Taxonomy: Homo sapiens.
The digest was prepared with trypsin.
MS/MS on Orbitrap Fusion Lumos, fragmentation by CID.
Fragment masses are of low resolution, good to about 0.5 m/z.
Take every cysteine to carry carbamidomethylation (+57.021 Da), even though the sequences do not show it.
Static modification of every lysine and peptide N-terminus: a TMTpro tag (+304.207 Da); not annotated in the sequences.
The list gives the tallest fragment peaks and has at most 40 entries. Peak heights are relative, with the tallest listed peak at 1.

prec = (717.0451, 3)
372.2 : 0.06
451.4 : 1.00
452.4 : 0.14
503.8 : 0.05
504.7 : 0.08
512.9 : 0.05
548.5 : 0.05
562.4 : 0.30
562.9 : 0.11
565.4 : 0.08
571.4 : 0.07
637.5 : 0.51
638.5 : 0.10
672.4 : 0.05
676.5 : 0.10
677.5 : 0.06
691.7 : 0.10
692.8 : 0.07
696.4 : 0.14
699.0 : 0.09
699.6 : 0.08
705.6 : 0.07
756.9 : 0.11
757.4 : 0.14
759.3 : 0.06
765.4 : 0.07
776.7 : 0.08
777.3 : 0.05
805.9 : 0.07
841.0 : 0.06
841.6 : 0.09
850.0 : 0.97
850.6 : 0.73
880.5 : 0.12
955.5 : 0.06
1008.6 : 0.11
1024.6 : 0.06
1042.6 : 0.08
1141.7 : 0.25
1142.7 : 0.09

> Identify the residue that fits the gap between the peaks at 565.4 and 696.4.
Peak-to-peak difference 131.0; matches methionine (M), residue mass 131.0.

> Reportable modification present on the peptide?
Nope.

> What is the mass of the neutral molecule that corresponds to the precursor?
Applying (m/z − 1.00728) × 3 yields 2148.113 Da.

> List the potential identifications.
FIMGDSSVQDQWK
Est. probability: 0.99

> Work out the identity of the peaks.
m/z 451.4: y1
m/z 512.9: b7-H2O²⁺
m/z 562.4: b8-H2O²⁺
m/z 565.4: b2
m/z 571.4: b8²⁺
m/z 637.5: y2
m/z 638.5: y2+i
m/z 696.4: b3
m/z 699.0: y9²⁺
m/z 756.9: b11²⁺
m/z 765.4: y3
m/z 880.5: y4
m/z 955.5: b6
m/z 1008.6: y5
m/z 1024.6: b7-H2O
m/z 1042.6: b7
m/z 1141.7: b8
m/z 1142.7: b8+i

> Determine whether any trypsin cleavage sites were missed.
Zero missed sites.

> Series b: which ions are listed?
b2, b3, b6, b7, b8 and b11.

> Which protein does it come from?
Tyrosine-protein phosphatase non-receptor type 1 (PTPN1, P18031), residues 280 to 292.

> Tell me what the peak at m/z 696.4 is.
Identity of m/z 696.4: b3 - the first 3 residues (FIM), charge 1+.